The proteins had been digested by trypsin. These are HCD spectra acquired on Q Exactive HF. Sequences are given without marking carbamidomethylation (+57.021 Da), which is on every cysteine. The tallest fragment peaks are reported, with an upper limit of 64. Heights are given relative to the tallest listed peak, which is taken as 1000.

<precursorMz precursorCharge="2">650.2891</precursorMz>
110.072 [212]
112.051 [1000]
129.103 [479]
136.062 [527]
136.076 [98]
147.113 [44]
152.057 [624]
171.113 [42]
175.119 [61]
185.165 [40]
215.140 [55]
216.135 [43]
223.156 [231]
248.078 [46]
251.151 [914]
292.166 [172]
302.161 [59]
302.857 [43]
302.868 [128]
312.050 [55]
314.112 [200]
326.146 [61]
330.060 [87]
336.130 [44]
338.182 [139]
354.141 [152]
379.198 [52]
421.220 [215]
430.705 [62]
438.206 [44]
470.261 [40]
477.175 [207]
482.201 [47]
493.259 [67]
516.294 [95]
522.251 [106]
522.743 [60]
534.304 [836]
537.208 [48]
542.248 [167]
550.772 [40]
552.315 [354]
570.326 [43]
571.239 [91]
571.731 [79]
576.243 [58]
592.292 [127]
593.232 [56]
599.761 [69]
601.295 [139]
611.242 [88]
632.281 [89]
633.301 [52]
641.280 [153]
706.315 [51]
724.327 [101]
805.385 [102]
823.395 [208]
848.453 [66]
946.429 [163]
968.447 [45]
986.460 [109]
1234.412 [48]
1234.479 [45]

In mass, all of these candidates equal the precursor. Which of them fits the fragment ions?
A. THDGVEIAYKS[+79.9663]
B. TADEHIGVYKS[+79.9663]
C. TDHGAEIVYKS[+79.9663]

The answer is C, TDHGAEIVYKS[+79.9663].

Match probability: 90%
Fragment annotation:
| m/z | ion |
|---|---|
| 314.11 | y2 |
| 477.18 | y3 |
| 576.24 | y4 |
| 946.43 | y8 |
| 542.25 | y9 2+ |
| 599.76 | y10 2+ |
| 354.14 | b3 |
| 482.20 | b5 |
| 611.24 | b6 |
| 724.33 | b7 |
| 823.40 | b8 |
| 986.46 | b9 |
| 216.14 | y2-H3PO4 |
| 379.20 | y3-H3PO4 |
| 848.45 | y8-H3PO4 |
| 493.26 | y9-H3PO4 2+ |
| 550.77 | y10-H3PO4 2+ |
| 336.13 | b3-H2O |
| 593.23 | b6-H2O |
| 706.32 | b7-H2O |
| 805.39 | b8-H2O |
| 968.45 | b9-H2O |
| 326.15 | a3 |
| 601.30 | prec-H3PO4 2+ |
| 641.28 | prec-H2O 2+ |
| 110.07 | imm H |
| 136.08 | imm Y |